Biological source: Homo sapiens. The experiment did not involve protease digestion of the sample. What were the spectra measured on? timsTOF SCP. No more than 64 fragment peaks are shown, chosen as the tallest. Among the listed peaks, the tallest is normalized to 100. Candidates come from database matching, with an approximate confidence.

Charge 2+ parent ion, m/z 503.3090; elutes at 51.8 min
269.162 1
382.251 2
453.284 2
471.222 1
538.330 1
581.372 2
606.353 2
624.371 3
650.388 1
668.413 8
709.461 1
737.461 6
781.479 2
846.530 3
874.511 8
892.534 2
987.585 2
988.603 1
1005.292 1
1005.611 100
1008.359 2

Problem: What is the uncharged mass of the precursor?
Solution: 1004.603 Da, obtained as 2 × (m/z − 1.00728).

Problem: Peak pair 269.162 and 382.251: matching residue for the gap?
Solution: A difference of 113.089 is observed; it matches leucine or isoleucine (L/I), residue mass 113.084.

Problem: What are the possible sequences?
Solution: (-17.03)-QLISKAIHL
Match probability: 99%
Close rivals: none close

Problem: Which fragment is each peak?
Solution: 1005.611 (p); 874.511 (b8); 668.413 (y6); 737.461 (b7); 624.371 (b6); 846.530 (a8); 453.284 (y4); 581.372 (y5); 606.353 (b6-H2O); 781.479 (y7); 382.251 (y3); 269.162 (y2); 650.388 (y6-H2O); 709.461 (a7)

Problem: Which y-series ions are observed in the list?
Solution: y2, y3, y4, y5, y6 and y7.

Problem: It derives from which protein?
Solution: Ubiquitin carboxyl-terminal hydrolase 47 (USP47, Q96K76), residues 747 to 755.

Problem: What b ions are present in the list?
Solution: b6, b7 and b8.

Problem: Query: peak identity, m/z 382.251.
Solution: m/z 382.251 = y3; the last 3 residues (IHL), charge 1+.